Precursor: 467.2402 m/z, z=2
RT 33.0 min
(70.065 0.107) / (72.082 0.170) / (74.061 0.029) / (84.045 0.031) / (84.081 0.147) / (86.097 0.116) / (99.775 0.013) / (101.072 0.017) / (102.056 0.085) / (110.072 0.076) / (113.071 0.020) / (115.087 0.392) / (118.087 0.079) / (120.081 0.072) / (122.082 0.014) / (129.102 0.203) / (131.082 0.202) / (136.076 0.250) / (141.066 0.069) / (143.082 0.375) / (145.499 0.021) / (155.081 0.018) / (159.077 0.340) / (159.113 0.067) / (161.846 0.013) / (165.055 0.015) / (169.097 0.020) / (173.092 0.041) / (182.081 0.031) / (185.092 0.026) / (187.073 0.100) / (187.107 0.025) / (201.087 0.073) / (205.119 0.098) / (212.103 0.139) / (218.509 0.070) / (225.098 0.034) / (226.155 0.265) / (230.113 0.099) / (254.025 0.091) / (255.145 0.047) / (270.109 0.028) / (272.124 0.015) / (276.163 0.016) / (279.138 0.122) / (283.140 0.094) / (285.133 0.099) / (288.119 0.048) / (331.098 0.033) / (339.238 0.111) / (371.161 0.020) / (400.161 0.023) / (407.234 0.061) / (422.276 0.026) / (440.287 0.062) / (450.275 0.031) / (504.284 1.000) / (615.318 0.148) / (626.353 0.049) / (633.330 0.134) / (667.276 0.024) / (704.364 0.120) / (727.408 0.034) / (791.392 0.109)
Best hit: AASAEPKIM[+15.9949]
Estimated confidence: 0.99
Other possibilities: none
Modified residues: oxidation on M9
Molecular formula: C39H68N10O14S
Share of listed intensity explained: 69%
Bonds covered: 6 of 8
Species: Homo sapiens
Neutral mass: 932.466 Da
Peak identities:
  70.065 imm P
  84.045 imm E-H2O
  84.081 imm K-NH3
  86.097 imm L/I
  102.056 imm E
  115.087 a2
  131.082 int AS-CO
  141.066 int AS-H2O
  143.082 b2
  159.077 int AS
  173.092 int AE-CO
  201.087 int AE
  212.103 b3-H2O
  226.155 int PK
  230.113 b3
  270.109 int SAE-H2O
  279.138 y2
  283.140 b4-H2O
  288.119 int SAE
  339.238 int PKI
  407.234 y3
  440.287 y4-CH4SO
  504.284 y4
  615.318 y5-H2O
  633.330 y5
  704.364 y6
  791.392 y7

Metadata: Taxonomy: Homo sapiens. The sample: extract: MHC class I immunoprecipitated peptides. Digestion: none; peptides measured without protease treatment. Instrument = orbitrap.